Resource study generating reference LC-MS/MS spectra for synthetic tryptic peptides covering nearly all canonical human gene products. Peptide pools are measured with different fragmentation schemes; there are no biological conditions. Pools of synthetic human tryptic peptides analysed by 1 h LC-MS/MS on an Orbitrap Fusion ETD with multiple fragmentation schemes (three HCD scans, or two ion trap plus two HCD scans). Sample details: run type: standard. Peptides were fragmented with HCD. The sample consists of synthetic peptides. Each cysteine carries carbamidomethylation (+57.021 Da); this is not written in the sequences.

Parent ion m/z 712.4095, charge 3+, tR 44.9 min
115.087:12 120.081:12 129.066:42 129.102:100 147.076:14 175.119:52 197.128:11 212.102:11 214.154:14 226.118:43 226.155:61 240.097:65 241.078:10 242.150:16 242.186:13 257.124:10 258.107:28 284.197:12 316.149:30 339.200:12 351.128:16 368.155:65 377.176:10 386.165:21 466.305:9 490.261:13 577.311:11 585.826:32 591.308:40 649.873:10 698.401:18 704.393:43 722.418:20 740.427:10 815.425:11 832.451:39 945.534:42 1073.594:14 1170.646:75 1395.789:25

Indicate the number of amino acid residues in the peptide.
It contains 18 residues.

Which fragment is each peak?
y1 +R	175.119
y3 +SD	377.176
y4 +L	490.261
y5 +T	591.308
y6 +L	704.393
y7 +Q	832.451
y8 +L	945.534
y9 +Q	1073.594
y10 +P	1170.646
y10 2+	585.826
y11 2+ +K	649.873
y12 +P	1395.789
y12 2+	698.401
b2 +EQ	258.107
b3 +Q	386.165
b6 +LKL	740.427
y7-NH3	815.425
y10-NH3 2+	577.311
b2-H2O	240.097
b2-NH3	241.078
b3-H2O	368.155
b6-H2O	722.418
int(QL-CO)	214.154
int(PQ)	226.118
int(PK)	226.155
int(QL)	242.150
int(LK)	242.186
int(QQ)	257.124
int(LSD)	316.149
int(PQL)	339.200

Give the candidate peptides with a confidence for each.
1. EQQLKLPKPQLQLTLSDR, probability 0.99

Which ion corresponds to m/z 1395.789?
m/z 1395.789, ion y12, the last 12 residues (PKPQLQLTLSDR), charge 1+.

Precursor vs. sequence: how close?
-2.0 ppm, based on a calculated m/z of 712.4109.